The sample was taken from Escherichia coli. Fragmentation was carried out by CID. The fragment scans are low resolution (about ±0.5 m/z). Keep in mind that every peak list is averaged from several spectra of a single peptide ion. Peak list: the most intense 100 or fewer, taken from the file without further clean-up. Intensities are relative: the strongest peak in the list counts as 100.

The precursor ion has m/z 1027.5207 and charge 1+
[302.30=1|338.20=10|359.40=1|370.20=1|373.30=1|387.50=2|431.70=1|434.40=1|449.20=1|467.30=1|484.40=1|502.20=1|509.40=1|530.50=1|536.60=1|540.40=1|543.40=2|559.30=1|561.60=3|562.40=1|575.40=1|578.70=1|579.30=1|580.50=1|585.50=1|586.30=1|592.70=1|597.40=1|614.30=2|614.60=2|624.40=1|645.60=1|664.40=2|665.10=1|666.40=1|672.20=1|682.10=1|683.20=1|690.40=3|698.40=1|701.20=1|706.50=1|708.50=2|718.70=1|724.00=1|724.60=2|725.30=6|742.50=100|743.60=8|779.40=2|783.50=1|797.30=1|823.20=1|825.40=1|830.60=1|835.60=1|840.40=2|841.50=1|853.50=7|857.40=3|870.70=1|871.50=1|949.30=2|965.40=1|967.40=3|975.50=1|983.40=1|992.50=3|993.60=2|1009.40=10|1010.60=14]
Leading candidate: AVDKFEYR (0.99)
PTMs: none; Intensity explained: 65%; Protein: RNA polymerase sigma factor RpoD (rpoD, P00579); Order taken from the database: A1-D3, K4-E6
Fragment matches:
y2	338.20
b5-18	543.40
y5	742.50
y5 iso1	743.60
b7	853.50
precursor-18	1009.40
precursor-17	1010.60